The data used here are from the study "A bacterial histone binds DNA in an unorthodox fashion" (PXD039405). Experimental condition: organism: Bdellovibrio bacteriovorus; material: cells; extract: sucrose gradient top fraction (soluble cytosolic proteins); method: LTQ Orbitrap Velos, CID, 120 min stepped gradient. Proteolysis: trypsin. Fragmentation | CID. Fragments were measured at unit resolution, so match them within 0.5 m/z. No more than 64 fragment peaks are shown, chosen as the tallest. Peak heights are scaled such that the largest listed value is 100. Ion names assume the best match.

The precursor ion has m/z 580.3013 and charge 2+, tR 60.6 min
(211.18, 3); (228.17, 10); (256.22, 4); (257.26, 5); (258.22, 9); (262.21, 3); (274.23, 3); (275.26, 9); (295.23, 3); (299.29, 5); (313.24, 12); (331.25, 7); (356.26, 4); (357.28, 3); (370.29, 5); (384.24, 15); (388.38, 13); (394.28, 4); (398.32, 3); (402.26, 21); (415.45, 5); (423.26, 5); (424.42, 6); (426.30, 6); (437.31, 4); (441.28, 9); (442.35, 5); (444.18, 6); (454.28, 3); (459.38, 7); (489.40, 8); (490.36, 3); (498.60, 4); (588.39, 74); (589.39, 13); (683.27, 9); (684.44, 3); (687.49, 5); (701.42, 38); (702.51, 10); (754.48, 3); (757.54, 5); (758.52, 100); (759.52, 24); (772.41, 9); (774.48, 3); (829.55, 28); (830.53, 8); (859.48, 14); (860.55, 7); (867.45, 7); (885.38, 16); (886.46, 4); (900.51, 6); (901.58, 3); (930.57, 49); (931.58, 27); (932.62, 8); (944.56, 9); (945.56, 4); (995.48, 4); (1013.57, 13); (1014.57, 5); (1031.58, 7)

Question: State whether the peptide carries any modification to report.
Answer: None.

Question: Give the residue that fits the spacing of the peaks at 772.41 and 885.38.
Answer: The interval measures 112.97 and matches leucine or isoleucine (L/I), residue mass 113.08.

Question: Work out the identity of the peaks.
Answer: y(2)-18 (257.26) | y(2)-17 (258.22) | y(2) (275.26) | b(4)-18 (313.24) | b(4) (331.25) | y(3)-18 (370.29) | b(5)-18 (384.24) | y(3) (388.38) | b(5) (402.26) | y(8)^2+ (415.45) | b(6)-18 (441.28) | y(4) (459.38) | y(5) (588.39) | y(5) isotope (589.39) | y(6) or b(8) (701.42) | b(9)-18 (754.48) | y(7) (758.52) | y(7) isotope (759.52) | b(9) (772.41) | y(8) (829.55) | y(8) isotope (830.53) | b(10)-18 (867.45) | b(10) (885.38) | b(10) isotope (886.46) | y(9) (944.56) | y(9) isotope (945.56) | b(11)-18 (995.48) | b(11) (1013.57) | y(10) (1031.58)

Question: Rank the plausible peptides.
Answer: GASDAGIEAIQK 99%

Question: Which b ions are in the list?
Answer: b4, b5, b9, b10 and b11.

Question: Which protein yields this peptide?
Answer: Aspartate aminotransferase (B9G79_15305, A0A1Z3NBH5, Bdellovibrio bacteriovorus), residues 48 to 59.

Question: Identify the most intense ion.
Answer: The identity of the m/z 758.52 peak is y(7): the last 7 residues (GIEAIQK), charge 1+.

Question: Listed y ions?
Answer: y2, y3, y4, y5, y7, y8, y9 and y10.